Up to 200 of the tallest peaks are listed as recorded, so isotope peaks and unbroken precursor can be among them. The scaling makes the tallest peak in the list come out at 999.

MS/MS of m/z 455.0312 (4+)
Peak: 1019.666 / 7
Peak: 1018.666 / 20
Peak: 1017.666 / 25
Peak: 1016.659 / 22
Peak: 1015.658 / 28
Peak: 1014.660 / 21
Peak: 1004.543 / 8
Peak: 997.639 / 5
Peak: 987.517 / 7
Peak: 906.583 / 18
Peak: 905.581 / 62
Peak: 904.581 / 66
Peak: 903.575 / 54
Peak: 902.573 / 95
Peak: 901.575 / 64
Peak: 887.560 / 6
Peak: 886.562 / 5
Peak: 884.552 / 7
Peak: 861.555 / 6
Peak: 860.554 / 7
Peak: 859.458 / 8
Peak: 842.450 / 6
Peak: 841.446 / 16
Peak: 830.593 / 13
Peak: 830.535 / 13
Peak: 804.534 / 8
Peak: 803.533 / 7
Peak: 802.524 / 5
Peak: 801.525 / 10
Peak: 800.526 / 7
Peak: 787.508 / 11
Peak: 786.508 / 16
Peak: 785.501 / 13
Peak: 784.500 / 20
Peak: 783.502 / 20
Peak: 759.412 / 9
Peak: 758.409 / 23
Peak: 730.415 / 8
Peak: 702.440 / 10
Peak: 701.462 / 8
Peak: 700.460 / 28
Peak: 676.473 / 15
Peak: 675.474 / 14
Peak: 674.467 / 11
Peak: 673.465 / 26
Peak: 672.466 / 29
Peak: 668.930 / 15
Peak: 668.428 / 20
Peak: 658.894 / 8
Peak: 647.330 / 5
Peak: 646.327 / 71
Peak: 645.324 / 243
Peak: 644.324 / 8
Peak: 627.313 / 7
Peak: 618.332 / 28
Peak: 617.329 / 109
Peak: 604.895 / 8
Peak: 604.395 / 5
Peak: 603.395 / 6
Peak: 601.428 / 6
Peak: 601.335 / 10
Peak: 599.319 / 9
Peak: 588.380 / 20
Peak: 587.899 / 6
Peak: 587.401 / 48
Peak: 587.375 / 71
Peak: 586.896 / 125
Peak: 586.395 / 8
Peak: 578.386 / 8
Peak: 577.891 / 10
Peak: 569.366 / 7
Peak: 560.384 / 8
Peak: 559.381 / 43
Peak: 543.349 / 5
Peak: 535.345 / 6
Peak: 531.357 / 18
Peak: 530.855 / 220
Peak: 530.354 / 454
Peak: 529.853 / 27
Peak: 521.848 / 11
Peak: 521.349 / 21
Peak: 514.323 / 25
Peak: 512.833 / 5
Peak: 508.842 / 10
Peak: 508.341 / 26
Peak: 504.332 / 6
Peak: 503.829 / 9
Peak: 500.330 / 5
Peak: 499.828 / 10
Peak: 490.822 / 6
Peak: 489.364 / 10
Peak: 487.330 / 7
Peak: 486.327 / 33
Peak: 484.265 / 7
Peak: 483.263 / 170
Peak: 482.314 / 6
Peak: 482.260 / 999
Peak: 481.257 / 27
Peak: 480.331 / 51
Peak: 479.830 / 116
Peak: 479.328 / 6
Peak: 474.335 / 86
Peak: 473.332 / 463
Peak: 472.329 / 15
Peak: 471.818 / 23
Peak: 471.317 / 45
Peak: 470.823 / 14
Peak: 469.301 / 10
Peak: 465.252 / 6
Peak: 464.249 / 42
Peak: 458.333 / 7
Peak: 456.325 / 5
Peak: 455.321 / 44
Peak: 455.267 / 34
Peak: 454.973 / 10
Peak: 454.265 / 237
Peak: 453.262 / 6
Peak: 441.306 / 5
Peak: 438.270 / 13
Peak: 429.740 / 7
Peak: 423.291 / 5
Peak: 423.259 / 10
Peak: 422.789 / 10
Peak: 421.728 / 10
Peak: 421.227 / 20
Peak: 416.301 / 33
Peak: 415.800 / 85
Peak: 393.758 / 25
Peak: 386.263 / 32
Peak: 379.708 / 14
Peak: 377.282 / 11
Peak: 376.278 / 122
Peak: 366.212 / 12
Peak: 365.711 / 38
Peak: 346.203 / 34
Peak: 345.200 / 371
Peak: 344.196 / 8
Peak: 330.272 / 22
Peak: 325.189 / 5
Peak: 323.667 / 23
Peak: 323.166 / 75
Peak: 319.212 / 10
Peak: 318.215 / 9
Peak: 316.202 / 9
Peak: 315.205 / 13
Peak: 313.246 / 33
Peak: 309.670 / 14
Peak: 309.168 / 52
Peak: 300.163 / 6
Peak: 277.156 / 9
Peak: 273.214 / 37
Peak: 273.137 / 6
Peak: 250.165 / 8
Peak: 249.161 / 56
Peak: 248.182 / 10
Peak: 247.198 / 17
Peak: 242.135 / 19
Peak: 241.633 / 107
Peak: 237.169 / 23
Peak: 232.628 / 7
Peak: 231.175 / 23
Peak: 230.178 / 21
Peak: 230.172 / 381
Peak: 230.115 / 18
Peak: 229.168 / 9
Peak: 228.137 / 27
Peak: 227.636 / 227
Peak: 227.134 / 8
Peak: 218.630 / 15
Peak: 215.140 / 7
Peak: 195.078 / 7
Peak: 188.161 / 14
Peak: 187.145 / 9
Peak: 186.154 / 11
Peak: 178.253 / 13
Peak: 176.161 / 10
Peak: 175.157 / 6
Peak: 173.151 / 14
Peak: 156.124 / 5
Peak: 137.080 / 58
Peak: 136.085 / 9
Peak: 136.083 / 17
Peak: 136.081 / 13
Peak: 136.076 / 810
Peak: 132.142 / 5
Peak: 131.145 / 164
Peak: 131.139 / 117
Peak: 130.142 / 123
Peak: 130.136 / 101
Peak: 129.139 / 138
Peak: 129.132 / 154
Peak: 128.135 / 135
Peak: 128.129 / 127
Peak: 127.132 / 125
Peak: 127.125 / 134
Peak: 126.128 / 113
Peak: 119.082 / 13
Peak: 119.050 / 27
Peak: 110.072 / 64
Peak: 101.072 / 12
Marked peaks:
376.278,y1
473.332,y2
237.169,y2++
830.593,y3
415.800,y3++
479.830,y4++
530.354,y5++
586.896,y6++
668.428,y7++
345.200,b1
482.260,b2
241.633,b2++
645.324,b3
323.166,b3++
758.409,b4
379.708,b4++
859.458,b5
987.517,b6
455.321,y2-H2O
471.317,y4-NH3++
521.349,y5-H2O++
577.891,y6-H2O++
464.249,b2-H2O
232.628,b2-H2O++
627.313,b3-H2O
841.446,b5-H2O
421.227,b5-H2O++
617.329,a3
730.415,a4
187.145,internal IT-CO
215.140,internal IT
230.115,internal TQ
249.161,internal YI-CO
277.156,internal YI
458.333,internal QK[TMT6plex]-CO
486.327,internal QK[TMT6plex]
569.366,internal TQK[TMT6plex]-H2O
587.375,internal TQK[TMT6plex]
700.460,internal ITQK[TMT6plex]
101.072,imm. Q
110.072,imm. H
136.076,imm. Y
230.172,tag ion
126.128,reporter
127.125,reporter
127.132,reporter
128.129,reporter
128.135,reporter
129.132,reporter
129.139,reporter
130.136,reporter
130.142,reporter
131.139,reporter
131.145,reporter
132.142,reporter iso1
231.175,tag ion iso1
242.135,b2++ iso1
250.165,internal YI-CO iso1
323.667,b3++ iso1
346.203,b1 iso1
377.282,y1 iso1
416.301,y3++ iso1
421.728,b5-H2O++ iso1
456.325,y2-H2O iso1
465.252,b2-H2O iso1
471.818,y4-NH3++ iso1
474.335,y2 iso1
480.331,y4++ iso1
483.263,b2 iso1
484.265,b2 iso2
487.330,internal QK[TMT6plex] iso1
521.848,y5-H2O++ iso1
530.855,y5++ iso1
531.357,y5++ iso2
587.401,y6++ iso1
587.899,y6++ iso2
588.380,internal TQK[TMT6plex] iso1
618.332,a3 iso1
646.327,b3 iso1
647.330,b3 iso2
668.930,y7++ iso1
701.462,internal ITQK[TMT6plex] iso1
759.412,b4 iso1
842.450,b5-H2O iso1
Top candidate: [TMT6plex]-DHYITQK[TMT6plex]PK[TMT6plex] - secure, 99%
Chemical formula: C75[13C]12H140N17[15N]3O21 | Share of listed intensity explained: 76% | Bond coverage: 8 of 8 | Protein: Metal dependent phosphohydrolase (Dhaf_4439, B8FVP2) | Residues: 366-374 | Measured neutral mass: 1816.096 Da | Order not fixed by the main ion series: none

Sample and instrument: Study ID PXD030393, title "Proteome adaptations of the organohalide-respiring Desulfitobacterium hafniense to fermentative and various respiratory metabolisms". Species: Desulfitobacterium hafniense DCB-2. Experimental condition: strain: DCB-2; material: cells; extract: OFF-Gel peptide fraction; fraction: 11. Peptides were produced with trypsin as the protease. Run on Orbitrap Fusion Lumos, fragmented with HCD.